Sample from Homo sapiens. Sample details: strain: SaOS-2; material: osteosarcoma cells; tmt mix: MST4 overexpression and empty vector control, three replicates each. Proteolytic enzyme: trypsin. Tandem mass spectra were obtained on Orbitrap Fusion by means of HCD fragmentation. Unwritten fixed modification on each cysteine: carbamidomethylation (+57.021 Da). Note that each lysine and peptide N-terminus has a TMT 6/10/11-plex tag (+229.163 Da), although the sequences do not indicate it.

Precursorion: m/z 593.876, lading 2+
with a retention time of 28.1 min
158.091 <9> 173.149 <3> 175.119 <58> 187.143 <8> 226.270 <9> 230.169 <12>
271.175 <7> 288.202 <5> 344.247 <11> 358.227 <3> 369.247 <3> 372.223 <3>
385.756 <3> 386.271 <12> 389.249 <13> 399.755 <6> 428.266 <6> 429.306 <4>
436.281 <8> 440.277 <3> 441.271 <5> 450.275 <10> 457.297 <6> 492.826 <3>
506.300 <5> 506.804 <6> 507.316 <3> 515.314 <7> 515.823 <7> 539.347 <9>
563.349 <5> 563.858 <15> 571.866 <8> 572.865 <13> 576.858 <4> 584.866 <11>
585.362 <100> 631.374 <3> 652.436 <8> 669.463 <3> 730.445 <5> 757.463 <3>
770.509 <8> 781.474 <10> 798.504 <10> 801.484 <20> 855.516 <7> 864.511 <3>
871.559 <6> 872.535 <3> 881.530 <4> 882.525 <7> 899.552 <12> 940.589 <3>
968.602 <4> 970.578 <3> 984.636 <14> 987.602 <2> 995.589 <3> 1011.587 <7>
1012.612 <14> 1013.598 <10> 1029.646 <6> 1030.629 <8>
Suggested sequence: RAVLETIR
How sure: 99%
Modified residues: only the fixed ones; Intensity explained: 61%; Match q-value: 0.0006; Source protein: RRP12-like protein (RRP12, Q5JTH9); Position in protein: 711-718; Measured neutral mass: 1185.737 Da; Stretches of unproven order: none
Matched peaks: 158.091: y1-NH3, 175.119: y1, 230.169: cleaved tag, 271.175: y2-NH3, 288.202: y2, 372.223: y3-NH3, 386.271: b1, 389.249: y3, 399.755: b5^2, 440.277: b2-NH3, 441.271: b6-H2O^2, 450.275: b6^2, 539.347: b3-NH3, 584.866: p-H2O^2, 585.362: p-NH3^2, 631.374: y5, 652.436: b4-NH3, 669.463: b4, 730.445: y6, 770.509: a5, 781.474: b5-NH3, 798.504: b5, 801.484: y7, 871.559: a6, 881.530: b6-H2O, 882.525: b6-NH3, 899.552: b6